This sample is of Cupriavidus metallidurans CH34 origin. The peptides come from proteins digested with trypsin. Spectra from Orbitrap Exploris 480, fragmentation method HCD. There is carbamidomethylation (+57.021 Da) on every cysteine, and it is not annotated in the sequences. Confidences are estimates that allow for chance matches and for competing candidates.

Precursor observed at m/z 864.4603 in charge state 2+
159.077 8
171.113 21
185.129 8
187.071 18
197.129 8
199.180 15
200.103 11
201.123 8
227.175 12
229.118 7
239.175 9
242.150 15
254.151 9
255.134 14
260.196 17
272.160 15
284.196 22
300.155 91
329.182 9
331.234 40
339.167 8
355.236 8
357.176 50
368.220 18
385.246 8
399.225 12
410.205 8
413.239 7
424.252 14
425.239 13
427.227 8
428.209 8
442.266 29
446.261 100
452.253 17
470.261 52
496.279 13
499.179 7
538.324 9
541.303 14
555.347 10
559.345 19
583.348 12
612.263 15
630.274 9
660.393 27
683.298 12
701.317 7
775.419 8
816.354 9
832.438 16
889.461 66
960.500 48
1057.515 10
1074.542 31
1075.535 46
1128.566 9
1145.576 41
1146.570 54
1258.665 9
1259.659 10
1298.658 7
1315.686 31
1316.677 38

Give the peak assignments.
y2 +IK 260.196 | y3 +A 331.234 | y4 +N(deam) 446.261 | y5 +I 559.345 | y6 +T 660.393 | y7 +D 775.419 | y8 +G 832.438 | y9 +G 889.461 | y10 +A 960.500 | y11 +N 1074.542 | y12 +A 1145.576 | y13 +L 1258.665 | y14 +G 1315.686 | b2 +AD 187.071 | b3 +I 300.155 | b4 +L 413.239 | b5 +G 470.261 | b6 +L 583.348 | y11-NH3 1057.515 | y14-NH3 1298.658 | b5-H2O 452.253 | a2 159.077 | a3 272.160 | a4 385.246 | a5 442.266 | a6 555.347 | internal LG 171.113 | internal LA 185.129 | internal IL-CO 199.180 | internal DI-CO 201.123 | internal IL 227.175 | internal DI 229.118 | internal GLA 242.150 | internal ILG 284.196 | internal LGLA 355.236 | internal DILG 399.225 | y12 iso1 1146.570 | y13 iso1 1259.659

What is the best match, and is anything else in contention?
{"ADILGLANAGGDTIN(deam)AIK": "99%"}